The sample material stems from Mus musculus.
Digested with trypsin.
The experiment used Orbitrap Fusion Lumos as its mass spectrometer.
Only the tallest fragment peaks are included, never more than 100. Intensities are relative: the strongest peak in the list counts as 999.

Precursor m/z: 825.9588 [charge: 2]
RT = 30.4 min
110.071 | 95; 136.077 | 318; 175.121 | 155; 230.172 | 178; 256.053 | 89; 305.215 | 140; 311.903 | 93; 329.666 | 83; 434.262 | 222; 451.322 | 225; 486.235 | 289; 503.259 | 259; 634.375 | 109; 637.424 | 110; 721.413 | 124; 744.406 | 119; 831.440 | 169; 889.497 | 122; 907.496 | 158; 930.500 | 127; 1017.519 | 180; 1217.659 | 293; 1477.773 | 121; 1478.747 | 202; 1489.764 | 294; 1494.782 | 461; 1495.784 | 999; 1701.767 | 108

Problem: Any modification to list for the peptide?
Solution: The answer is yes: a TMTpro tag on the N-terminus.

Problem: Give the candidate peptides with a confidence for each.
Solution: (tmtpro)-ETVSVSLQPGSSR [high]

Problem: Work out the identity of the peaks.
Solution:
* 1217.659 = y12
* 486.235 = y5-NH3
* 503.259 = y5
* 434.262 = b1
* 831.440 = y8
* 175.121 = y1
* 305.215 = cleaved tag
* 930.500 = y9
* 721.413 = b4
* 889.497 = b6-H2O
* 744.406 = y7
* 634.375 = b3

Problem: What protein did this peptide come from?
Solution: Capping protein-inhibiting regulator of actin dynamics (Cracd, Q5PR69), residues 1183 to 1195.

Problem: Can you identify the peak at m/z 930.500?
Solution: For m/z 930.500, the assignment is y9: the last 9 residues (VSLQPGSSR), charge 1+.